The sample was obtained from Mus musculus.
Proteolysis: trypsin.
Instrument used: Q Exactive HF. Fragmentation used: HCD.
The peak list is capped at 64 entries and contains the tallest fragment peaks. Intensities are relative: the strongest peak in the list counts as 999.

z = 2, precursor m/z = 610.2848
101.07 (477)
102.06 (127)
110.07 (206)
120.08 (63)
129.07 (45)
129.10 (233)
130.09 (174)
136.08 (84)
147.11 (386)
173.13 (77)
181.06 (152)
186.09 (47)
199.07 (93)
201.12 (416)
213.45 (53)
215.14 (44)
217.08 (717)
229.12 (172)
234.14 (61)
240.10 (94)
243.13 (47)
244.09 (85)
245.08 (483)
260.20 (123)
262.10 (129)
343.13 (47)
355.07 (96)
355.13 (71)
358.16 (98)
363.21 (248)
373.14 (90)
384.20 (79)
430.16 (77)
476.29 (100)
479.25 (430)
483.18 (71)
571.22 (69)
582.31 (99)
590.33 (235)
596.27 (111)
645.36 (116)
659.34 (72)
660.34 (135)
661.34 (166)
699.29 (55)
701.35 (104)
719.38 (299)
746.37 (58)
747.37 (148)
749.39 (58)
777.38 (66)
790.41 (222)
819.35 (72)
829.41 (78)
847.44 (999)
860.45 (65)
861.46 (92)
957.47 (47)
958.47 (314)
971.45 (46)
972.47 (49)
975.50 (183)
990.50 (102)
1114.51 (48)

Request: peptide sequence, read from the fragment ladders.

Precursor m/z 610.2848 at 2+ works out to 1218.555 Da neutral mass.

y ladder from the C-terminus, baseline water + proton = 19.018:
y1 147.11: +128.09 = K
y2 260.20: +113.09 = L/I
y3 363.21: +103.01 = C
y4 476.29: +113.08 = L/I
y5 590.33: +114.04 = N
y6 719.38: +129.05 = E
y7 790.41: +71.03 = A
y8 847.44: +57.03 = G
y9 975.50: +128.06 = Q
MH+ exceeds the last y ion by 244.06, corresponding to maybe D + E; order not shown

b series from the N-terminal end, starting value H+ (1.007):
b2 245.08: +244.07 = maybe D + E, or M(+15.99) + P; order not shown
b3 373.14: +128.06 = Q
b4 430.16: +57.02 = G

Partial sequence: [gap 244.07]QGAENLCLK. Read L as L or I.

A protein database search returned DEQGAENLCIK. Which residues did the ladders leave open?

244.07 Da is DE, whose residues add up to 244.070.
Whole peptide: calculated 1218.555 Da, measured 1218.555.

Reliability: almost certain
Interpreted peaks:
101.07,imm(Q)
102.06,imm(E)
129.07,internal GA
129.10,y1-H2O
130.09,y1-NH3
147.11,y1
186.09,internal QG
217.08,a2
244.09,internal EN
245.08,b2
260.20,y2
355.13,b3-H2O
363.21,y3
373.14,b3
430.16,b4
476.29,y4
479.25,y9-H2O(2+)
483.18,b5-H2O
590.33,y5
719.38,y6
790.41,y7
847.44,y8
958.47,y9-NH3
975.50,y9